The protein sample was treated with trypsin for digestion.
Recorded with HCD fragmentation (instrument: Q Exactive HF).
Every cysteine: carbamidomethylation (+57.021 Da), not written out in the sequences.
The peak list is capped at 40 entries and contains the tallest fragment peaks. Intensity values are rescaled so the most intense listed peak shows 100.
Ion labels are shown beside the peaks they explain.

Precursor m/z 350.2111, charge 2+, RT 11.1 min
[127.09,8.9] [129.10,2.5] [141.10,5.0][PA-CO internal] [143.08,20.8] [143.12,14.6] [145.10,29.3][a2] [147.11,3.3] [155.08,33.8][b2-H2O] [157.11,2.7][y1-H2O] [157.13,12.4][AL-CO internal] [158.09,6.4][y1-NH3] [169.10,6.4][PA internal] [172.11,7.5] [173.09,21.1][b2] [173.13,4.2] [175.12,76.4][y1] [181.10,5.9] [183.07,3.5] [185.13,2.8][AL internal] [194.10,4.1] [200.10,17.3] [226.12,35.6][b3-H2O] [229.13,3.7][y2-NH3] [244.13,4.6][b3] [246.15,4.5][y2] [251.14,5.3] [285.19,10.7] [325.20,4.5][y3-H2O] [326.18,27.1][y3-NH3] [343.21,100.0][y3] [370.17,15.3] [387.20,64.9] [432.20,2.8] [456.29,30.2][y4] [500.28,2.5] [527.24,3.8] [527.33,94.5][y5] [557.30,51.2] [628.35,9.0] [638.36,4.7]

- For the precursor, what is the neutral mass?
  It is 698.408 Da, since (m/z − 1.00728) × 2 gives that value.

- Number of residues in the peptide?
  Length: 7 residues.

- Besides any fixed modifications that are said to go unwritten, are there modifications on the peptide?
  None to report.

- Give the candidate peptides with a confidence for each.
  * ATALPAR | confident